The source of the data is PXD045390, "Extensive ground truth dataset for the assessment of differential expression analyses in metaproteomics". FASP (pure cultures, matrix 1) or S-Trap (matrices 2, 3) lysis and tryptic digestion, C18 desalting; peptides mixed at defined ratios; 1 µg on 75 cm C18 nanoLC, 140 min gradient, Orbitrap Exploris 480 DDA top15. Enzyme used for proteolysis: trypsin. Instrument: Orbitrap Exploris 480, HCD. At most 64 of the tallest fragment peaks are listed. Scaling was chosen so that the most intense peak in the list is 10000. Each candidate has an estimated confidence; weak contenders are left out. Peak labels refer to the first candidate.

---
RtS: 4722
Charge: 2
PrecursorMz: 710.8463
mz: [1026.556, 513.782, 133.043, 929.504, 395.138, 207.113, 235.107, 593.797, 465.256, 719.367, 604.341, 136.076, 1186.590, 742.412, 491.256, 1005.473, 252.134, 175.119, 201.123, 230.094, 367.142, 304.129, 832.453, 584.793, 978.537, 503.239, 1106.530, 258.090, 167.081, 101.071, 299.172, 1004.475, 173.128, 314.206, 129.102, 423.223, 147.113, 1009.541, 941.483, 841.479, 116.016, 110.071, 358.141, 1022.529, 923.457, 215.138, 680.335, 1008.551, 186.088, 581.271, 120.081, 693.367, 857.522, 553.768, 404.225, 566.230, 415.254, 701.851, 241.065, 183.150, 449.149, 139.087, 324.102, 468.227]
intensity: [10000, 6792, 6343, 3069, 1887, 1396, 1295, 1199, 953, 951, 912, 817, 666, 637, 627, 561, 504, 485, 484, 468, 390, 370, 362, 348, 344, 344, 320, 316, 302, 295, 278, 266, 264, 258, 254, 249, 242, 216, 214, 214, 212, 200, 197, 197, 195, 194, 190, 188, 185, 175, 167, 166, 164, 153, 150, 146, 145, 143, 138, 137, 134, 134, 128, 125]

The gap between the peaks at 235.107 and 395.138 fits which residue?
The match is cysteine (C) with carbamidomethylation: gap 160.031, residue mass 160.031.

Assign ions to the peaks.
y1 +R 175.119
y4 +ASA 404.225
y5 +S 491.256
y6 +I 604.341
y7 +D 719.367
y8 +L 832.453
y9 +P 929.504
y9²⁺ 465.256
y10 +P 1026.556
y10²⁺ 513.782
y11 +C(+57.02) 1186.590
y11²⁺ 593.797
b2 +AY 235.107
b3 +C(+57.02) 395.138
y10-H2O 1008.551
y11-H2O²⁺ 584.793
a2 207.113
a3 367.142
int. IS-CO 173.128
int. IS 201.123
int. C(+57.02)P-CO 230.094
int. C(+57.02)P 258.090
int. YC(+57.02) 324.102
int. PPLD 423.223
int. C(+57.02)PPL 468.227
immonium C(cam) 133.043
immonium Y 136.076

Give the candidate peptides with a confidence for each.
AYC(+57.02)PPLDISASAR, confident